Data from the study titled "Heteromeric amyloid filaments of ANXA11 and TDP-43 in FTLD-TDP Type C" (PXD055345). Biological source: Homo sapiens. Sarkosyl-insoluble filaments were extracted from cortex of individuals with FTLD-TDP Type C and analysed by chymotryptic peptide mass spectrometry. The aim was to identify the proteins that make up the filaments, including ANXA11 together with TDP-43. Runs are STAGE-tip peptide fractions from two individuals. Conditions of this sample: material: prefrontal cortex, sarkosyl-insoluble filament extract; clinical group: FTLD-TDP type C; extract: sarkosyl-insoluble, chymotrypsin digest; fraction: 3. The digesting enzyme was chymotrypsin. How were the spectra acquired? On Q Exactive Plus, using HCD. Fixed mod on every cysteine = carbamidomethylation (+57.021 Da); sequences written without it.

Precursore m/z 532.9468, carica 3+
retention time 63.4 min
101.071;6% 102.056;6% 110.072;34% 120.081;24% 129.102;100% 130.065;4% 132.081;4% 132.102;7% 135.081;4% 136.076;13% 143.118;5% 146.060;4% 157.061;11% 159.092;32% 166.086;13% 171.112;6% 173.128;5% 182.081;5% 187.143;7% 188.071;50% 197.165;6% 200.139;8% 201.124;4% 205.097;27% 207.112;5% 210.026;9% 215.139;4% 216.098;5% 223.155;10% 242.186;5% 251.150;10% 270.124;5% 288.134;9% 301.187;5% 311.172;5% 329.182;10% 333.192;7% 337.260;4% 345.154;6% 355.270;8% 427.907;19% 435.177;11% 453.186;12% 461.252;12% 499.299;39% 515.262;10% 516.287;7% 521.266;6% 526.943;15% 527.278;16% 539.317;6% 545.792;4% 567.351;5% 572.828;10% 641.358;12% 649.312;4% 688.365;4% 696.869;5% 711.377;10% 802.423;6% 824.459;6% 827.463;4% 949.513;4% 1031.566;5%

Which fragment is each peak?
205.097 is y1, 333.192 is y2, 461.252 is y4, 802.423 is y8, 1031.566 is y10, 516.287 is y10++, 572.828 is y11++, 641.358 is y12++, 427.907 is y12+++, 453.186 is b3, 696.869 is b13++, 435.177 is b3-H2O, 649.312 is b5-H2O, 102.056 is a1, 288.134 is a2, 526.943 is precursor-H2O+++, 527.278 is precursor-NH3+++, 110.072 is immonium H, 159.092 is immonium W

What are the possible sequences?
EWHITKGGNIGAKW (confidence 99%)
Probably mixed in: KLIPDPRNL [z=2] - 132.102 is y1, 242.186 is b2, 355.270 is b3, 499.299 is y4, 567.351 is b5, 711.377 is y6, 824.459 is y7